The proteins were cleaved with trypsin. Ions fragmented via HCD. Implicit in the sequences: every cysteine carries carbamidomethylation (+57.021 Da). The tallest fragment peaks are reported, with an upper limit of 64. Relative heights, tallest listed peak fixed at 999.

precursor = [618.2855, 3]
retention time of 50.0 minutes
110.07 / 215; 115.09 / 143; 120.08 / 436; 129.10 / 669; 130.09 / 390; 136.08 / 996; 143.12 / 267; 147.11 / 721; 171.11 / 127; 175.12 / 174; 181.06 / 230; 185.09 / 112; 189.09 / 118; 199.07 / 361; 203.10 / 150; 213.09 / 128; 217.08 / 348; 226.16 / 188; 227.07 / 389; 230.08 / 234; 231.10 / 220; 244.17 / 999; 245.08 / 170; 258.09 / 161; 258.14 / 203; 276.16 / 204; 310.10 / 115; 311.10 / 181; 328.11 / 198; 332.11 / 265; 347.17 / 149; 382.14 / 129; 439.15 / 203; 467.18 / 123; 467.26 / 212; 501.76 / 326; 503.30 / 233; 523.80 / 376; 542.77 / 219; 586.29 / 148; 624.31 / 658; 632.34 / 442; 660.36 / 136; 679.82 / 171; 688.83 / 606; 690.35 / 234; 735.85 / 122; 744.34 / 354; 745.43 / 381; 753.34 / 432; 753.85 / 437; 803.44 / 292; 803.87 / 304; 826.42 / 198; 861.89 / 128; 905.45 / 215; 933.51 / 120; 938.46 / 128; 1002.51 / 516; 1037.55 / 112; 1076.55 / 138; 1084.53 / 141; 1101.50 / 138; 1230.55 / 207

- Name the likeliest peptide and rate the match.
  TDDYLDQPCLETINR
Match confidence: almost certain
Alternative assignments: none

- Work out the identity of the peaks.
  * 175.12 = y1
* 503.30 = y4
* 632.34 = y5
* 905.45 = y7
* 1002.51 = y8
* 501.76 = y8^2
* 217.08 = b2
* 332.11 = b3
* 199.07 = b2-18
* 189.09 = a2
* 136.08 = imm Y

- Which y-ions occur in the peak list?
  y1, y4, y5, y7 and y8.